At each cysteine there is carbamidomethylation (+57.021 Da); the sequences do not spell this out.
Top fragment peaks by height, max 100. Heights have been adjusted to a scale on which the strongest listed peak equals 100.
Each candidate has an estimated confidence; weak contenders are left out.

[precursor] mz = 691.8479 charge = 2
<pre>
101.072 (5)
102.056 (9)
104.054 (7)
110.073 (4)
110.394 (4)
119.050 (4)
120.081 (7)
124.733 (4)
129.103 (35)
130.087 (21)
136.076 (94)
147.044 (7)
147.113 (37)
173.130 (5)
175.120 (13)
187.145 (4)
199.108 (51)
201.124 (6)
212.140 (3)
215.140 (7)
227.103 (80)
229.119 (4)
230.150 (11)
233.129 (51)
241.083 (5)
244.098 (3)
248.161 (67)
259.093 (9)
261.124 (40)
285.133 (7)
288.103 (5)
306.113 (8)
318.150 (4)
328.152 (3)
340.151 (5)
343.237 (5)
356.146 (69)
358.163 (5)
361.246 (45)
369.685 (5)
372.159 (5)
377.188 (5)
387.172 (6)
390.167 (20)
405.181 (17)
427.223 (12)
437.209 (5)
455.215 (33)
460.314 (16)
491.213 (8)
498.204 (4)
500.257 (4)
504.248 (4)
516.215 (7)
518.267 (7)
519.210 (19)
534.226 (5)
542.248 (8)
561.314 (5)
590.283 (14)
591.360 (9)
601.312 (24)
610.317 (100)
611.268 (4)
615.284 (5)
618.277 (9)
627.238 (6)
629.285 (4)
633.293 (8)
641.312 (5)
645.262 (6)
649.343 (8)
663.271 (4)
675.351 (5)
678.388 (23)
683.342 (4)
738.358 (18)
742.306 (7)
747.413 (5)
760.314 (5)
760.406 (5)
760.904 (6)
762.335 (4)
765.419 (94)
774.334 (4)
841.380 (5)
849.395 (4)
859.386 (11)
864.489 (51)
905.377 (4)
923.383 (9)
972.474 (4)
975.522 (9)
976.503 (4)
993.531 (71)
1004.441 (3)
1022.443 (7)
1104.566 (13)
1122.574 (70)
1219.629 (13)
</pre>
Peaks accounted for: {"y1": 147.113, "y2": 248.161, "y3": 361.246, "y4": 460.314, "y5": 591.360, "y6": 678.388, "y7": 765.419, "y8": 864.489, "y9": 993.531, "y10": 1122.574, "y11": 1219.629, "y11^2+": 610.317, "b2": 261.124, "b3": 390.167, "b4": 519.210, "b5": 618.277, "b8": 923.383, "b9": 1022.443, "y1-H2O": 129.103, "y1-NH3": 130.087, "y2-H2O": 230.150, "y3-H2O": 343.237, "y7-H2O": 747.413, "y9-H2O": 975.522, "y9-NH3": 976.503, "y10-H2O": 1104.566, "y11-H2O^2+": 601.312, "b3-H2O": 372.159, "b7-H2O": 774.334, "b8-H2O": 905.377, "b9-H2O": 1004.441, "a2": 233.129, "a4": 491.213, "a5": 590.283, "parent-NH3^2+": 683.342, "internal LT-CO": 187.145, "internal PE-CO": 199.108, "internal EV-CO": 201.124, "internal LT": 215.140, "internal PE": 227.103, "internal EV": 229.119, "internal EE-H2O": 241.083, "internal EE": 259.093, "internal SSM-H2O": 288.103, "internal SSM": 306.113, "internal SMV": 318.150, "internal EEV-H2O": 340.151, "internal PEE": 356.146, "internal EEV": 358.163, "internal VSSM": 405.181, "internal PEEV": 455.215, "internal PEEVS": 542.248, "imm E": 102.056, "imm M": 104.054, "imm Y": 136.076}
Rank 1: YPEEVSSMVLTK - 0.99
Modifications: none
Mass error: +1.0 ppm
Matched intensity: 84%
Source protein: Heat shock cognate 71 kDa protein (HSPA8, P11142)
Location: 115-126
Protein's organism: Homo sapiens
Precursor neutral mass: 1381.681 Da
Peptide ends: one end was not made by the enzyme
Stretches of unproven order: none

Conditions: Sample from Homo sapiens. Recorded for this sample: material: brain tumor tissue; clinical group: meningioma. The peptides come from proteins digested with trypsin. How were the spectra acquired? On Q Exactive, using HCD.